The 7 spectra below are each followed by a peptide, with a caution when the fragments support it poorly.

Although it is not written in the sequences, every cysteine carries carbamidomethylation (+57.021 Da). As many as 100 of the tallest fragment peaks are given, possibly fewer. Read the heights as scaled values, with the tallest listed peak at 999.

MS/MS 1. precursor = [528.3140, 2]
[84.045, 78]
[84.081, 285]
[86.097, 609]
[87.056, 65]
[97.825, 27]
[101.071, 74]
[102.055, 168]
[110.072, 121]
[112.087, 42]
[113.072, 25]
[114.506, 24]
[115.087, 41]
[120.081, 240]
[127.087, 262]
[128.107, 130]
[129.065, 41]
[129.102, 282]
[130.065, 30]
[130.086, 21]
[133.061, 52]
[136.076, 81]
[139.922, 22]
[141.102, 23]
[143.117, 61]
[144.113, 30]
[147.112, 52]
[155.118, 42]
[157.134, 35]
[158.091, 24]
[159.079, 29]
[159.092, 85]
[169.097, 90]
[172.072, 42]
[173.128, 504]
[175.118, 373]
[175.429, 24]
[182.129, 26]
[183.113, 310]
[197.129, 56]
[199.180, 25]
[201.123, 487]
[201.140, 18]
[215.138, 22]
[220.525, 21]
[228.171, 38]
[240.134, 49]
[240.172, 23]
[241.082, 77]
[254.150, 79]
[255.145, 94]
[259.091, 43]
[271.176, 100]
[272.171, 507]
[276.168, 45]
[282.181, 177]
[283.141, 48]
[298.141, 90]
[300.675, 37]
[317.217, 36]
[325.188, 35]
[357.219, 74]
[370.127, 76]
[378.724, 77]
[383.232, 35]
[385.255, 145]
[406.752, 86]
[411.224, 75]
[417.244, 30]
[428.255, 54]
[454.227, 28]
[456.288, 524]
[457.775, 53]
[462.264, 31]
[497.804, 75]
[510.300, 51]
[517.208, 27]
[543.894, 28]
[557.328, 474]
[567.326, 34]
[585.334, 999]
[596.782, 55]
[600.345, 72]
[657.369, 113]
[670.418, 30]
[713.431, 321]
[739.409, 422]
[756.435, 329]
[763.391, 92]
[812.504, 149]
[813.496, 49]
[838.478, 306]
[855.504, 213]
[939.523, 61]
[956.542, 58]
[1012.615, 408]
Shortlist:
* VTVK(carb)EAIPR [90%]
Taxon: Pseudomonas aeruginosa
Peak identities: 175.118 y1 | 272.171 y2 | 385.255 y3 | 456.288 y4 | 585.334 y5 | 756.435 y6 | 378.724 y6^2+ | 855.504 y7 | 428.255 y7^2+ | 956.542 y8 | 201.123 b2 | 158.091 y1-NH3 | 255.145 y2-NH3 | 567.326 y5-H2O | 739.409 y6-NH3 | 838.478 y7-NH3 | 939.523 y8-NH3 | 183.113 b2-H2O | 282.181 b3-H2O | 173.128 a2 | 271.176 internal VK(carb) | 411.224 internal EAIP | 84.045 imm. E-H2O | 86.097 imm. L/I | 102.055 imm. E | 112.087 imm. R-NH3

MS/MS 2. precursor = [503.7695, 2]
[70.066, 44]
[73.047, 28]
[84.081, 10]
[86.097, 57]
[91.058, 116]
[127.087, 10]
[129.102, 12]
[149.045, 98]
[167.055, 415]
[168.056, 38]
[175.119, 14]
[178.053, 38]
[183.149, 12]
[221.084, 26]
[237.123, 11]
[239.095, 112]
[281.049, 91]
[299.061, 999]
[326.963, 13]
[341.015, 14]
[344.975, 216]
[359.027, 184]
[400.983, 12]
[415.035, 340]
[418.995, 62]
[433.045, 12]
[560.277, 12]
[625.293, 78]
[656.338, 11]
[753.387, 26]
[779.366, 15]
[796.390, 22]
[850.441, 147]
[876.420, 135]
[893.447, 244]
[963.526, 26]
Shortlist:
* IPK(carb)SEYAR [90%]
Peak identities: 175.119 y1 | 625.293 y5 | 796.390 y6 | 893.447 y7 | 779.366 y6-NH3 | 876.420 y7-NH3 | 183.149 a2 | 70.066 imm. P | 86.097 imm. L/I

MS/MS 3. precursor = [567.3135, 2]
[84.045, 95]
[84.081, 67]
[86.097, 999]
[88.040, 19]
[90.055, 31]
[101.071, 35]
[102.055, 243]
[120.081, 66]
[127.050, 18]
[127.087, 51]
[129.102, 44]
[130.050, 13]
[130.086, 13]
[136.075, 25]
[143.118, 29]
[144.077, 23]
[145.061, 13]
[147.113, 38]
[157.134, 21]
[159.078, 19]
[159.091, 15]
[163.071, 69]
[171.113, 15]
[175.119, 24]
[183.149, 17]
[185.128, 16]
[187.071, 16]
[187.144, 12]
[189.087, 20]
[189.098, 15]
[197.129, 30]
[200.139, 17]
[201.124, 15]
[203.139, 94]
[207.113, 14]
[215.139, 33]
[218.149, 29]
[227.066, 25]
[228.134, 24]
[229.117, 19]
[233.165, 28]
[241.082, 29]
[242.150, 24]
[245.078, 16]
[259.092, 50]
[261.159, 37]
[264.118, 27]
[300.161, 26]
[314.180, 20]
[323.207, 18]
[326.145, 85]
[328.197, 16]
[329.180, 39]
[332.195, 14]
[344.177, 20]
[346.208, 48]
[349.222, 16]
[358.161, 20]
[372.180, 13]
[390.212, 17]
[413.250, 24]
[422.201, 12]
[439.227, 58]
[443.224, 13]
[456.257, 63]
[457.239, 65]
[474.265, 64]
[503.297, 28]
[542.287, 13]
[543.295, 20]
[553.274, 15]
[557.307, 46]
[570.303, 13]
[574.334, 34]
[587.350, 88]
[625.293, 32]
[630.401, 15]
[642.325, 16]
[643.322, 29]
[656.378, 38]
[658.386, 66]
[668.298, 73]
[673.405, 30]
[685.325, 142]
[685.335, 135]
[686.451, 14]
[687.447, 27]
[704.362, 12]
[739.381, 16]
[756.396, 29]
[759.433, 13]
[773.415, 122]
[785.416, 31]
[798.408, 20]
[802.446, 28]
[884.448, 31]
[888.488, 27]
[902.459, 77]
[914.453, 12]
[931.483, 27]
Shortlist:
* LFAK(carb)AVEELA [75%]
Peak identities: 90.055 y1 | 203.139 y2 | 261.159 b2 | 332.195 b3 | 503.297 b4 | 574.334 b5 | 673.405 b6 | 802.446 b7 | 931.483 b8 | 185.128 y2-H2O | 542.287 y5-H2O | 557.307 b5-NH3 | 656.378 b6-NH3 | 328.197 b6-H2O^2+ | 785.416 b7-NH3 | 914.453 b8-NH3 | 457.239 b8-H2O^2+ | 233.165 a2 | 314.180 internal AK(carb)A | 358.161 internal VEE | 390.212 internal FAK(carb) | 413.250 internal AK(carb)AV | 84.045 imm. E-H2O | 86.097 imm. L/I | 102.055 imm. E | 120.081 imm. F

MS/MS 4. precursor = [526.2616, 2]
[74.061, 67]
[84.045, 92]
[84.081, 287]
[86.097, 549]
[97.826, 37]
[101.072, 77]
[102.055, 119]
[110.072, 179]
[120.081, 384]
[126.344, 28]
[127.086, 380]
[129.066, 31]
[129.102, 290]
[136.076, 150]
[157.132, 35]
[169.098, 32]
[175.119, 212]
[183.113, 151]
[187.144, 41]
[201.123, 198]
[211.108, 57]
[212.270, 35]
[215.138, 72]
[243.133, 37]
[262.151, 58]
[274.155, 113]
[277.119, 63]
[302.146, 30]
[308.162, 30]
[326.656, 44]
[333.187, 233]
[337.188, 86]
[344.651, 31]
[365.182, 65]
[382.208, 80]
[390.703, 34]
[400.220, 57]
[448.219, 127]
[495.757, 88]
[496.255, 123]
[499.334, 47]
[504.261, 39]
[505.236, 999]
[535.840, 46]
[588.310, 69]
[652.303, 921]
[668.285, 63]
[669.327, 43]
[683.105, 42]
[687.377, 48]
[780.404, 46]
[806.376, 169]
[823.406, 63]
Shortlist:
* EVK(carb)FGDSAR [90%]
Taxon: Pseudomonas aeruginosa
Peak identities: 175.119 y1 | 333.187 y3 | 448.219 y4 | 505.236 y5 | 652.303 y6 | 326.656 y6^2+ | 823.406 y7 | 400.220 b3 | 806.376 b7 | 211.108 b2-H2O | 382.208 b3-H2O | 102.055 a1 | 201.123 a2 | 84.045 imm. E-H2O | 120.081 imm. F

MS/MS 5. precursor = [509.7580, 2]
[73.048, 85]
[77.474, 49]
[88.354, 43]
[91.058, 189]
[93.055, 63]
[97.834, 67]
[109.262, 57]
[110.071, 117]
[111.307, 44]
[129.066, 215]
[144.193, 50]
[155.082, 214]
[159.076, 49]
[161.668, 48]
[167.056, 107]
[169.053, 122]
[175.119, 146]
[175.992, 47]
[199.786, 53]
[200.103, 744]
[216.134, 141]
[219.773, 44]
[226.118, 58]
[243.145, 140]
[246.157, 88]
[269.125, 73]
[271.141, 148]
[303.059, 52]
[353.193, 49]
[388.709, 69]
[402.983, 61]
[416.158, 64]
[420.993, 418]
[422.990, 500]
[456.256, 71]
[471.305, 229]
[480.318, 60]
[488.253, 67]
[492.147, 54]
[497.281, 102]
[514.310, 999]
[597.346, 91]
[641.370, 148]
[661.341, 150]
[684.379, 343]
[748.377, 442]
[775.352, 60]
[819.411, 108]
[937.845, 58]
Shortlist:
* AGAASM(ox)PK(carb)AR [90%]
Taxon: Pseudomonas aeruginosa
Peak identities: 175.119 y1 | 246.157 y2 | 514.310 y4 | 661.341 y5 | 748.377 y6 | 819.411 y7 | 129.066 b2 | 200.103 b3 | 271.141 b4 | 497.281 y4-NH3 | 597.346 y5-CH4SO | 684.379 y6-CH4SO | 243.145 a4 | 159.076 internal AS

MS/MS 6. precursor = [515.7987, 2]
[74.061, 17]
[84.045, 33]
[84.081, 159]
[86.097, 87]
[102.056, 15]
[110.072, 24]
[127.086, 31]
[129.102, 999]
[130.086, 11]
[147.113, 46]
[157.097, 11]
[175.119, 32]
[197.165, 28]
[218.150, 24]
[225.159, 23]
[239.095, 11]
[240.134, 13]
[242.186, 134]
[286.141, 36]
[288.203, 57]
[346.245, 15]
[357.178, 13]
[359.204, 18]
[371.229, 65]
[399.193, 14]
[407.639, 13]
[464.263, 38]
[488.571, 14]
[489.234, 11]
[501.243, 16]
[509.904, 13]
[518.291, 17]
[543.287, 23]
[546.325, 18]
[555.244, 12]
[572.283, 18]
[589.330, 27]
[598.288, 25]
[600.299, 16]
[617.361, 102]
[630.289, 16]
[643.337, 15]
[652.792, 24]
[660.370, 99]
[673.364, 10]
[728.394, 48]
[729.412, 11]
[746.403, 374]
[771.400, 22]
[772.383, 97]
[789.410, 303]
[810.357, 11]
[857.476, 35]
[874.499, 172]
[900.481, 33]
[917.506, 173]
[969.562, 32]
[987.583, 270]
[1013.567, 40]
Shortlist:
* LKEAAEK(carb)AK [60%]
Peak identities: 147.113 y1 | 218.150 y2 | 518.291 y4 | 589.330 y5 | 660.370 y6 | 789.410 y7 | 917.506 y8 | 242.186 b2 | 371.229 b3 | 129.102 y1-H2O | 130.086 y1-NH3 | 643.337 y6-NH3 | 771.400 y7-H2O | 772.383 y7-NH3 | 900.481 y8-NH3 | 225.159 b2-NH3 | 84.045 imm. E-H2O | 84.081 imm. K-NH3 | 86.097 imm. L/I | 102.056 imm. E

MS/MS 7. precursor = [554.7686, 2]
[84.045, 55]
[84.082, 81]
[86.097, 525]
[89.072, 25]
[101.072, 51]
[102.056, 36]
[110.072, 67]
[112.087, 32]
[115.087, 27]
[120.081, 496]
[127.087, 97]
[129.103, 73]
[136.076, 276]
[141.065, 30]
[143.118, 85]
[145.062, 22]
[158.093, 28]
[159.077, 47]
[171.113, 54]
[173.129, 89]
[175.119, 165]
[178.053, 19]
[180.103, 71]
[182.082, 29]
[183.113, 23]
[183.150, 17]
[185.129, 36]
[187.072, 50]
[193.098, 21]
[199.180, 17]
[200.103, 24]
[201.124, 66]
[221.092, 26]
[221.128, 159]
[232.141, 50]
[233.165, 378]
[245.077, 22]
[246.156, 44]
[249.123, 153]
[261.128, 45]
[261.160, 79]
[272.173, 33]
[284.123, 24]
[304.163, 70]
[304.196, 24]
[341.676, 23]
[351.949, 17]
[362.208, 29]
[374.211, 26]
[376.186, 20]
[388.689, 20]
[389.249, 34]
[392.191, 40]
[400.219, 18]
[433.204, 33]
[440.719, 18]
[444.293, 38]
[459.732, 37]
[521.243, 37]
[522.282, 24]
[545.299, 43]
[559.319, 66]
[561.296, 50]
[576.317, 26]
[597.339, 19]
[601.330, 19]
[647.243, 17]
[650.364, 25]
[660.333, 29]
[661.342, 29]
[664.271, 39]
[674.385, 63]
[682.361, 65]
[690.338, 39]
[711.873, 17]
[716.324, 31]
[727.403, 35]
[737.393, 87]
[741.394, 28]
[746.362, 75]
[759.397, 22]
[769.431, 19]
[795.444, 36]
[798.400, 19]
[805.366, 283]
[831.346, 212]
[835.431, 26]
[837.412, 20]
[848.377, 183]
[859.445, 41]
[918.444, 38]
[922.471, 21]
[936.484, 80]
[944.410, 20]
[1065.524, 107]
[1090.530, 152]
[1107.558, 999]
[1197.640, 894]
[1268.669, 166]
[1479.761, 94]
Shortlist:
* FLDEK(carb)EER [30%]
Peak identities: 175.119 y1 | 304.163 y2 | 433.204 y3 | 848.377 y6 | 261.160 b2 | 376.186 b3 | 158.093 y1-NH3 | 716.324 y5-NH3 | 831.346 y6-NH3 | 233.165 a2 | 84.045 imm. E-H2O | 86.097 imm. L/I | 102.056 imm. E | 112.087 imm. R-NH3 | 120.081 imm. F

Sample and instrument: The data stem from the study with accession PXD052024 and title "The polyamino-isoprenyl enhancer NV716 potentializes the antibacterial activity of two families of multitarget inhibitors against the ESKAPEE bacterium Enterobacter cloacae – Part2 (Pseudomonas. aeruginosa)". The sample derives from Pseudomonas aeruginosa BWHPSA046. Enzyme: trypsin. Which instrument? Q Exactive Plus. Multiply charged fragments may be listed at their singly charged m/z, since the data were charge-deconvoluted.